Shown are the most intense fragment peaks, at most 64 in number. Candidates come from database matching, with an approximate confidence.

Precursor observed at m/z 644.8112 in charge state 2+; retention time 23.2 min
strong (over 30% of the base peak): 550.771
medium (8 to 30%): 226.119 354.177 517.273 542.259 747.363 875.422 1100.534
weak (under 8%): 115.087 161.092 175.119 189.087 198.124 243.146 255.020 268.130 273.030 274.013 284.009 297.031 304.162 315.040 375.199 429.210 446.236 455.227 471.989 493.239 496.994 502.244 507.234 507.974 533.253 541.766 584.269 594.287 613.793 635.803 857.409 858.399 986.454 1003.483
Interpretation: TSPQQTEAAAER
Estimated confidence: very strong, 99%
Modified residues: none
Precursor mass error: +1.8 ppm
Backbone bonds with an ion: 10 of 11
From protein: Ceramide kinase-like protein (CERKL, Q49MI3)
Protein positions: 34-45
Marked peaks:
- y_1, 175.119
- y_2, 304.162
- y_3, 375.199
- y_4, 446.236
- y_5, 517.273
- y_7, 747.363
- y_8, 875.422
- y_9, 1003.483
- y_9++, 502.244
- y_10, 1100.534
- y_10++, 550.771
- y_11++, 594.287
- b_2, 189.087
- b_5, 542.259
- y_4-NH3, 429.210
- y_8-H2O, 857.409
- y_8-NH3, 858.399
- y_9-NH3, 986.454
- y_9-H2O++, 493.239
- y_10-H2O++, 541.766
- b_3-H2O, 268.130
- a_2, 161.092
- parent-H2O++, 635.803
- int(PQ-CO), 198.124
- int(PQ), 226.119
- int(PQQ), 354.177
- int(PQQT), 455.227
- int(PQQTE), 584.269

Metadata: Sample source (organism): Homo sapiens. MS/MS fragmentation: HCD.